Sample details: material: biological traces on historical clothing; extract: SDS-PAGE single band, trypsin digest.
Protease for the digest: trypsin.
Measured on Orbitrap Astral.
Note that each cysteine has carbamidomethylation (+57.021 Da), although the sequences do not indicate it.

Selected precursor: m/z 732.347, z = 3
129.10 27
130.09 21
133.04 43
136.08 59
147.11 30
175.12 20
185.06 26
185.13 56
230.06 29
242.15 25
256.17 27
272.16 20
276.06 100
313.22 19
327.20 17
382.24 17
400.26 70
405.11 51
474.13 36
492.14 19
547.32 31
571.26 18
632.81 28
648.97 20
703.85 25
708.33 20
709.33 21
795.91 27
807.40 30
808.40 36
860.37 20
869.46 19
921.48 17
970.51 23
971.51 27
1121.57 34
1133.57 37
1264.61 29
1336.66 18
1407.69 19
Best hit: CDESIALAAMYTANHFPGVK
Match probability: 99%
Also possible: none close
Modified residues: only the fixed ones | Calculated mass: 2194.0187 Da | Intensity explained: 69% | Bonds covered: 12 of 19 | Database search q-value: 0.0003 | Precursor neutral mass: 2194.019 Da | Order not fixed by the main ion series: C1-D2, A6-L7, A13-H15, P17-V19
Explained peaks: [(129.10, "y1-H2O"), (130.09, "y1-NH3"), (133.04, "a1"), (136.08, "immonium Y"), (147.11, "y1"), (185.13, "int. IA"), (256.17, "int. ALA"), (272.16, "int. SIA"), (276.06, "b2"), (327.20, "int. ALAA"), (382.24, "y4-H2O"), (400.26, "y4"), (405.11, "b3"), (474.13, "b4-H2O"), (492.14, "b4"), (547.32, "y5"), (632.81, "y11++"), (703.85, "y13++"), (795.91, "y15++"), (869.46, "y8"), (970.51, "y9"), (971.51, "y9 isotope"), (1133.57, "y10"), (1264.61, "y11")]